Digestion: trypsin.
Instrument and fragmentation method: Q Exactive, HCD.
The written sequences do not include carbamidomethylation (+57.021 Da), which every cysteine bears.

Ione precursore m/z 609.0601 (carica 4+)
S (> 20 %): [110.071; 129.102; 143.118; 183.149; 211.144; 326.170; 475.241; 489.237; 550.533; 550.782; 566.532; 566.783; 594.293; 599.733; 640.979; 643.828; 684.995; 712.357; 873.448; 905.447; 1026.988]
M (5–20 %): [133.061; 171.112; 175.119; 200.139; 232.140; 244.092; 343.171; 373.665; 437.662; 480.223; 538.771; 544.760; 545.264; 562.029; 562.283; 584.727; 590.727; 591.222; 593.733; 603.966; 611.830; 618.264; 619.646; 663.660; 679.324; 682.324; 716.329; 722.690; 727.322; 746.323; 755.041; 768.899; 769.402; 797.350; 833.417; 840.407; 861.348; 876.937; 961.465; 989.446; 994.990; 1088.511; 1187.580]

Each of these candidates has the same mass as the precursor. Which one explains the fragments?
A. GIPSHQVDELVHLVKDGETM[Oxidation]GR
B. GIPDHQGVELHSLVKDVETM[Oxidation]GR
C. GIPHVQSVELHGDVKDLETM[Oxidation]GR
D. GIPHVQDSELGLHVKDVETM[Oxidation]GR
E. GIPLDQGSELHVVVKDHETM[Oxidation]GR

Answer: E

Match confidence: 99%
Peak labels: 110.071 imm H; 143.118 a2; 171.112 b2; 175.119 y1; 183.149 internal IP-CO; 211.144 internal IP; 232.140 y2; 244.092 internal DQ; 326.170 internal PLD; 373.665 y6 2+; 475.241 y12 3+; 480.223 y4; 544.760 y9 2+; 545.264 y5-CH4SO; 566.532 y20 4+; 566.783 y20 4+ M+1; 594.293 y10 2+; 603.966 y16 3+; 611.830 y11-CH4SO 2+; 643.828 y11 2+; 682.324 y6-CH4SO; 684.995 y18 3+; 712.357 y12 2+; 722.690 y19 3+; 746.323 y6; 755.041 y20 3+; 768.899 y13 2+; 769.402 y13 2+ M+1; 797.350 y7-CH4SO; 833.417 y14 2+; 861.348 y7; 873.448 y16-CH4SO 2+; 876.937 y15 2+; 905.447 y16 2+; 989.446 y8; 994.990 y18-CH4SO 2+; 1026.988 y18 2+; 1088.511 y9; 1187.580 y10